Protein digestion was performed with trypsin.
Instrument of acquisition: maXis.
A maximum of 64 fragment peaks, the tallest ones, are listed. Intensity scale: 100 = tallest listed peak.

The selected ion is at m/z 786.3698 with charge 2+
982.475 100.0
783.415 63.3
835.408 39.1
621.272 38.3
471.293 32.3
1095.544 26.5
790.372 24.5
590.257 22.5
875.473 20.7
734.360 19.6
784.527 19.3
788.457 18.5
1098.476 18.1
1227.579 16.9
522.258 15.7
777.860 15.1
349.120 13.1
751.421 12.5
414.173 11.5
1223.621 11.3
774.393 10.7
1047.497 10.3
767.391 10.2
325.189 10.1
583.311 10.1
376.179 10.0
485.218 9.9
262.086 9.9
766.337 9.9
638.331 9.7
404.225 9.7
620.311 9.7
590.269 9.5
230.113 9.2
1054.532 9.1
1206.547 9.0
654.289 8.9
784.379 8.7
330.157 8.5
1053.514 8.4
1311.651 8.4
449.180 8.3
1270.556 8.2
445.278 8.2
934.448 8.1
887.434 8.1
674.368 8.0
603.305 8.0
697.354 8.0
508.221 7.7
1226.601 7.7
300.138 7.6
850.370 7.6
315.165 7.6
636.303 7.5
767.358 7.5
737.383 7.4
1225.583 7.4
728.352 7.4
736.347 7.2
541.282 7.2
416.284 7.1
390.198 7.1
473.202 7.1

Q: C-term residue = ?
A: Arginine, R.

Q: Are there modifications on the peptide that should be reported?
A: Yes: oxidation on M1 and carbamidomethylation on C10.

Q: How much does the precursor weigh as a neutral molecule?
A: Subtract 1.00728 from the m/z and multiply the result by 2: 1570.725 Da.

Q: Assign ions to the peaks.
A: 262.086: b2, 349.120: b3, 404.225: y3, 590.257: b5, 603.305: y10-18^2, 621.272: y5, 734.360: y6, 777.860: prec-17^2, 835.408: y7, 934.448: b8-17, 982.475: y8, 1095.544: y9, 1223.621: y10

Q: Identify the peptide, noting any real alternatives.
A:
  M[Oxidation]NSQIFTLGC[Carbamidomethyl]TQR: 0.99

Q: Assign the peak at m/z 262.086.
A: The peak at m/z 262.086 comes from b2, that is, the first 2 residues (MN), charge 1+.

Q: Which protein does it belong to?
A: Protein HEAT INTOLERANT 4 (HIT4, A2RVJ8), residues 268 to 280 (other genes whose proteins hold it: 2).